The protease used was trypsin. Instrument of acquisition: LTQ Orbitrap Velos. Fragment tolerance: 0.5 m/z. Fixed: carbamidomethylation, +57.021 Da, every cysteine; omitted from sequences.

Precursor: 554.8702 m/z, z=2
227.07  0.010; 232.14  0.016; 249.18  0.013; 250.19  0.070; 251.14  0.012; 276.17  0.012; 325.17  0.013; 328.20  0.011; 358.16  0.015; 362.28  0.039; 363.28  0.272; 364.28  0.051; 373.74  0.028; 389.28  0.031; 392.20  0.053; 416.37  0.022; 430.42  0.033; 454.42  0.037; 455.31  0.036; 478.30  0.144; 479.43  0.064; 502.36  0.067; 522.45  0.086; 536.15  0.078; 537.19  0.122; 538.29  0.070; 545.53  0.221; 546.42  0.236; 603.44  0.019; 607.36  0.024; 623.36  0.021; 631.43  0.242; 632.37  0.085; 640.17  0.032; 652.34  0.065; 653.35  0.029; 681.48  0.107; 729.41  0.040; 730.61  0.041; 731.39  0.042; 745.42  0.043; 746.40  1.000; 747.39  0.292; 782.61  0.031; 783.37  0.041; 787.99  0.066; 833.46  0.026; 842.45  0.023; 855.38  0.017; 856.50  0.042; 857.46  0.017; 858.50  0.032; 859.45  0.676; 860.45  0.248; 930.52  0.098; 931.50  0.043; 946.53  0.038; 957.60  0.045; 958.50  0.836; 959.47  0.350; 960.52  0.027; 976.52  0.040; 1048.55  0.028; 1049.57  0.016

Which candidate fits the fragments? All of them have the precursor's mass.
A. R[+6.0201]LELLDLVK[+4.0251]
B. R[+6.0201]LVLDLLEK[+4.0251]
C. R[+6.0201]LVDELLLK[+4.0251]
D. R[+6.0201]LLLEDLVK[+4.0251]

Which one? D, R[+6.0201]LLLEDLVK[+4.0251]. Compare the matched b and y ions: 13 for A, 6 for B, 5 for C and 16 for D.

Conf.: 0.99
Peaks accounted for:
ion	m/z
y2	250.19
y3	363.28
y4	478.30
y5	607.36
y7	833.46
y8	946.53
b2	276.17
b3	389.28
b4	502.36
b5	631.43
b6	746.40
b7	859.45
b8	958.50
y2-18	232.14
b6-17	729.41
b7-17	842.45
a8	930.52
y3 13C	364.28
b5 13C	632.37
b6 13C	747.39
b7 13C	860.45
b8 13C	959.47